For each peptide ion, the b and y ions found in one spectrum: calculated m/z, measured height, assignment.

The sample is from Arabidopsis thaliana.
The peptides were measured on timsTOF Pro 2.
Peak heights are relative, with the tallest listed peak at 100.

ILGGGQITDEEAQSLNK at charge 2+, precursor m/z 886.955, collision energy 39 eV
461.272 34 y4
526.298 98 b6
639.382 95 b7
660.367 100 y6
855.457 73 b9
918.453 21 y8
984.500 79 b10
1033.480 38 y9
1113.542 69 b11
1134.527 52 y10
1247.611 59 y11
1432.691 39 y13

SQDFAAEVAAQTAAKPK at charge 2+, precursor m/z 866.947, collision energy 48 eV
372.261 100 y3
478.193 76 b4
549.230 72 b5
615.382 64 y6
620.267 52 b6
749.310 22 b7
814.478 58 y8
848.378 57 b8
885.515 71 y9
984.584 89 y10
1113.626 29 y11
1184.663 52 y12

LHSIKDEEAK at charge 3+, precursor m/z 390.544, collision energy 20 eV
460.240 76 y8++
476.235 63 y4
528.770 100 y9++
591.262 69 y5
719.357 39 y6
823.431 45 b7
832.441 60 y7

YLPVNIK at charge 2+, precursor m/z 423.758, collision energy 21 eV
260.197 44 y2
374.240 74 y3
473.308 67 y4
570.361 100 y5
683.445 14 y6

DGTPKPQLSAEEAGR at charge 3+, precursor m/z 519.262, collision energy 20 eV
303.178 97 y3
360.170 72 y7++
419.227 100 b8++
432.220 57 y4
529.267 83 y10++
561.263 87 y5
593.315 51 y11++
632.300 61 y6
641.841 79 y12++
692.365 69 y13++
719.332 53 y7
724.362 56 b7

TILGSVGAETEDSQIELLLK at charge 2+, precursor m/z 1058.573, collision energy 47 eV
260.197 46 y2
328.223 56 b3
385.245 100 b4
486.365 39 y4
571.345 35 b6
615.408 70 y5
699.404 36 b8
728.492 62 y6
943.582 6 y8
1058.536 73 b11
1187.652 28 y10
1288.699 30 y11
1488.779 26 y13
1501.738 22 b15
1545.801 27 y14